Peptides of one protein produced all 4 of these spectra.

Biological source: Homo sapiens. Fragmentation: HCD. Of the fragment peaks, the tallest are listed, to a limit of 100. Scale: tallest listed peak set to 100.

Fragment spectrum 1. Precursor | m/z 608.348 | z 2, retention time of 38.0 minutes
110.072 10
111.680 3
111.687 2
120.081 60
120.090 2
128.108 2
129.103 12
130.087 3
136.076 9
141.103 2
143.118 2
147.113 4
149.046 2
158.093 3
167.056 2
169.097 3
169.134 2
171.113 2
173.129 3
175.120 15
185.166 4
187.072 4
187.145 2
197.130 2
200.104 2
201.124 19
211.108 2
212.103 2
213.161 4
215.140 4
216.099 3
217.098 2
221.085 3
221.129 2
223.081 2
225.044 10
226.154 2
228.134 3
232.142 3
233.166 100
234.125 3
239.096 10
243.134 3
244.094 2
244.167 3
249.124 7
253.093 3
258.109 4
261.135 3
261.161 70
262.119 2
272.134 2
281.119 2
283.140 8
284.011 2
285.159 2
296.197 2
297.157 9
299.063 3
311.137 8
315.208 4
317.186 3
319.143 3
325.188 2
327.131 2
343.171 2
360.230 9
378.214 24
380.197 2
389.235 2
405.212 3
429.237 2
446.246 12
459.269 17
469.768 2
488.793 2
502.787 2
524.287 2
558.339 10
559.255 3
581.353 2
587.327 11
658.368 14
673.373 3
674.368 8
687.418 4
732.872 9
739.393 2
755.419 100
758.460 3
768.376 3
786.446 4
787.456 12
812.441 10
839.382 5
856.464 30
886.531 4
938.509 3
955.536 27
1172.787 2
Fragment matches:
- y1, 175.12
- y2, 232.14
- y4, 459.27
- y5, 587.33
- y6, 658.37
- y7, 755.42
- y7²⁺, 378.21
- y8, 856.46
- y9, 955.54
- b2, 261.16
- b3, 360.23
- y1-NH3, 158.09
- y3-NH3, 343.17
- y9-NH3, 938.51
- a2, 233.17
- int. PA-CO, 141.10
- int. PA, 169.10
- int. VT-CO, 173.13
- int. LV-CO, 185.17
- int. AQ, 200.10
- int. VT, 201.12
- int. LV, 213.16
- int. QV, 228.13
- int. VQG, 285.16
- int. PAQ, 297.16
- int. PAQVQ, 524.29
- Imm-F, 120.08
First choice: FLVTPAQVQGR, 0.99

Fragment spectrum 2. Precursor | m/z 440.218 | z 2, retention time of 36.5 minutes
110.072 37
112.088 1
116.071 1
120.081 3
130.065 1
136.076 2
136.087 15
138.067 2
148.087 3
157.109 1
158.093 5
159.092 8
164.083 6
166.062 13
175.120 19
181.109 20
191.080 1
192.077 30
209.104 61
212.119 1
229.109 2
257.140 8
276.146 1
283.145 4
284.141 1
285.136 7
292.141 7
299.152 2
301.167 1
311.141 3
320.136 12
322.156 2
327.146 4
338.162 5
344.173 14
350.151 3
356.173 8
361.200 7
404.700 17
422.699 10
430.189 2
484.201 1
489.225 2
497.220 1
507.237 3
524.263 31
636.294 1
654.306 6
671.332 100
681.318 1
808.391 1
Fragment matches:
- y1, 175.12
- y2, 361.20
- y3, 524.26
- y4, 671.33
- y5, 808.39
- y5²⁺, 404.70
- b2, 209.10
- b3, 356.17
- y1-H2O, 157.11
- y1-NH3, 158.09
- y2-NH3, 344.17
- y3-NH3, 507.24
- y4-NH3, 654.31
- b3-H2O, 338.16
- a2, 181.11
- int. HF-CO, 257.14
- int. FY-CO, 283.15
- int. HF, 285.14
- int. FY, 311.14
- int. YW-CO, 322.16
- int. YW, 350.15
- int. FYW, 497.22
- Imm-H, 110.07
- Imm-R-NH3, 112.09
- Imm-F, 120.08
- Imm-Y, 136.08
- Imm-W, 159.09
First choice: AHFYWR, 0.99

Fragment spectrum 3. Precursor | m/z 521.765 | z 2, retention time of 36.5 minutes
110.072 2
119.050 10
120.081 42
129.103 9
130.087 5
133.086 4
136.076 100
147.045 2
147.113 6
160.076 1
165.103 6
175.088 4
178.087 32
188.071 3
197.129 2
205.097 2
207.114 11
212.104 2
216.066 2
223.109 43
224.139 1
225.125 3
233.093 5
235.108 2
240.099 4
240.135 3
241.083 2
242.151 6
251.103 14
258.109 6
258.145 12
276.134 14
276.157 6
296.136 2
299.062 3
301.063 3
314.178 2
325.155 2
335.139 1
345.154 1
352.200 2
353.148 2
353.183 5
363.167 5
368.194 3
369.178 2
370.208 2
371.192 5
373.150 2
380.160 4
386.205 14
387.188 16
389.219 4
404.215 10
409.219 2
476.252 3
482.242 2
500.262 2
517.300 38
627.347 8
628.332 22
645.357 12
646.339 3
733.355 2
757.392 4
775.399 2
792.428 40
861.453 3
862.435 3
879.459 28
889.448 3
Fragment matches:
- y1, 147.11
- y2, 276.16
- y3, 404.22
- y4, 517.30
- y5, 645.36
- y6, 792.43
- y7, 879.46
- b2, 251.10
- y1-H2O, 129.10
- y1-NH3, 130.09
- y2-H2O, 258.15
- y3-H2O, 386.21
- y3-NH3, 387.19
- y5-H2O, 627.35
- y5-NH3, 628.33
- y5-H2O²⁺, 314.18
- y6-NH3, 775.40
- y7-H2O, 861.45
- y7-NH3, 862.44
- b2-H2O, 233.09
- b3-H2O, 380.16
- a2, 223.11
- int. SF-CO, 207.11
- int. SF, 235.11
- int. QE-H2O, 240.10
- int. QL, 242.15
- int. QE, 258.11
- int. FQ, 276.13
- int. LQE-H2O, 353.18
- int. SFQ, 363.17
- int. QLQ, 370.21
- int. LQE, 371.19
- int. FQL, 389.22
- int. SFQL, 476.25
- Imm-F, 120.08
- Imm-Y, 136.08
First choice: YSFQLQEK, 0.99

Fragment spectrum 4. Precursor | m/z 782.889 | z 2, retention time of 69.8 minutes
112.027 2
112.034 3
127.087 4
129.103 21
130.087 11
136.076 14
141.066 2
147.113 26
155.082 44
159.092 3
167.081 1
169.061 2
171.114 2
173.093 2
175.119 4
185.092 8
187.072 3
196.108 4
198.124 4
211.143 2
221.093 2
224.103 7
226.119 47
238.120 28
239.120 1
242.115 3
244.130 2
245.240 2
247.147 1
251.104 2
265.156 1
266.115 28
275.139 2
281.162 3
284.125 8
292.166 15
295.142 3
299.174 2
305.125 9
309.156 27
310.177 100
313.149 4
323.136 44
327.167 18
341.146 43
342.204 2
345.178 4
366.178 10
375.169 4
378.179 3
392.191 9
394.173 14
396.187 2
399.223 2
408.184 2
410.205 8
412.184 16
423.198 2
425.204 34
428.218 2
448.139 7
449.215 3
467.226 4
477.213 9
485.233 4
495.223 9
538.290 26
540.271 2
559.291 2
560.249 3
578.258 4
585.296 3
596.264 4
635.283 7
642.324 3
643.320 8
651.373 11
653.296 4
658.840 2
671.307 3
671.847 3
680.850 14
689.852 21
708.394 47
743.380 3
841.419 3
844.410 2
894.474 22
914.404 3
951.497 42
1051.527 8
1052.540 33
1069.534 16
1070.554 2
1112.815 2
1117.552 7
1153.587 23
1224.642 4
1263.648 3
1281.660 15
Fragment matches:
- y1, 147.11
- y2, 310.18
- y3, 425.20
- y4, 538.29
- y5, 651.37
- y6, 708.39
- y7, 894.47
- y8, 951.50
- y9, 1052.54
- y10, 1153.59
- y12, 1281.66
- y13²⁺, 689.85
- b2, 187.07
- b3, 284.13
- b4, 341.15
- b5, 412.18
- b8, 671.31
- b10, 914.40
- y1-H2O, 129.10
- y1-NH3, 130.09
- y2-H2O, 292.17
- y12-H2O, 1263.65
- y13-H2O²⁺, 680.85
- b2-H2O, 169.06
- b3-H2O, 266.12
- b4-H2O, 323.14
- b5-H2O, 394.17
- b6-H2O, 495.22
- b7-H2O, 596.26
- b8-H2O, 653.30
- a4, 313.15
- int. PG-CO, 127.09
- int. PG, 155.08
- int. SP-H2O, 167.08
- int. GL, 171.11
- int. AT, 173.09
- int. SP, 185.09
- int. SPG-H2O, 224.10
- int. PGA, 226.12
- int. SPG, 242.12
- int. PGAT, 327.17
- int. LLD, 342.20
- int. GLLD, 399.22
- int. PGATT, 428.22
- Imm-Y, 136.08
- Imm-W, 159.09
First choice: [Acetyl]-GSPGATTGWGLLDYK, 0.99

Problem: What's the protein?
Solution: P2X purinoceptor 6 (P2RX6, O15547).

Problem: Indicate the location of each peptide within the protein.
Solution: GSPGATTGWGLLDYK (12-26), FLVTPAQVQGR (116-126), YSFQLQEK (285-292), AHFYWR (366-371).

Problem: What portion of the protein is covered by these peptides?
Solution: Coverage: 40 of 441 residues, 9%.